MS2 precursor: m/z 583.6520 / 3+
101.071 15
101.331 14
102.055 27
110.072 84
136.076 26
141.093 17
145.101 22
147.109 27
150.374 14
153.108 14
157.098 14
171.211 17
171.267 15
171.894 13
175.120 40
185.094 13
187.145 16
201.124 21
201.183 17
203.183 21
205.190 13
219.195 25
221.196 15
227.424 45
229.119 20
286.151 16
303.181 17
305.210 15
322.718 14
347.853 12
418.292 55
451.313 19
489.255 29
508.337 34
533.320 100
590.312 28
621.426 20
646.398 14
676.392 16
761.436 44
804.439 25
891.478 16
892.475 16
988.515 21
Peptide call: [iTRAQ8plex]-LDIDPSTITWQR
How sure: confident, 99%
PTMs: an iTRAQ 8-plex tag on the N-terminus; Calculated monoisotopic mass: 1747.9412 Da; Backbone bonds with an ion: 10 of 11; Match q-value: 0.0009; Stretches of unproven order: T7-I8
Annotation:
* 533.320 = b2
* 418.292 = b1
* 761.436 = b4
* 175.120 = y1
* 489.255 = y3
* 590.312 = y4
* 804.439 = y6
* 988.515 = y8
* 303.181 = y2
* 892.475 = y7 isotope
* 286.151 = y2-NH3
* 891.478 = y7
* 101.071 = Q immonium
* 646.398 = b3

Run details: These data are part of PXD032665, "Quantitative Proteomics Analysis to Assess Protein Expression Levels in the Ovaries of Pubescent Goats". Sample source (organism): Capra hircus. Sample details: strain: Anhui white goat; material: ovary; itraq mix: prepubertal and pubertal ovaries. Proteolysis: trypsin. Spectra were acquired on Q Exactive HF.